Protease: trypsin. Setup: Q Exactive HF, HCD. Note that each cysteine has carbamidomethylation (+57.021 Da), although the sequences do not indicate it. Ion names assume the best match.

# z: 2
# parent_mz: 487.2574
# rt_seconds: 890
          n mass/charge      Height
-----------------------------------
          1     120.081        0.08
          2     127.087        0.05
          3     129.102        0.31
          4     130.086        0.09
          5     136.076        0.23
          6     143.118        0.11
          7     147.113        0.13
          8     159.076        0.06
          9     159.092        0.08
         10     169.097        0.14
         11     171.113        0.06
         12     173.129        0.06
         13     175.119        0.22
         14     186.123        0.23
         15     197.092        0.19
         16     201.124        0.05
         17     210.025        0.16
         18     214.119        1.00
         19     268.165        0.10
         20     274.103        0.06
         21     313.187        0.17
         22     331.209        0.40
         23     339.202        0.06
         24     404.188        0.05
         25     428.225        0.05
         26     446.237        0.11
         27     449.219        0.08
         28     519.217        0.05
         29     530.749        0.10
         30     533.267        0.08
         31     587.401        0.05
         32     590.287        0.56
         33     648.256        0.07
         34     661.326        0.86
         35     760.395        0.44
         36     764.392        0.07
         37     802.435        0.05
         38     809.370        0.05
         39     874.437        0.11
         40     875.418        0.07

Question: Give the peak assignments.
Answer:
y1 +R 175.119
y3 +GV 331.209
y4 +N(+0.98) 446.237
y5 +S 533.267
y6 +G 590.287
y7 +A 661.326
y8 +V 760.395
y9 +N 874.437
b2 +VN 214.119
b3 +V 313.187
y4-18 428.225
b2-17 197.092
a2 186.123
int(VA-28) 143.118
int(VA) 171.113

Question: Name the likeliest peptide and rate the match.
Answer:
1. VNVAGSN(+0.98)GVR | 99%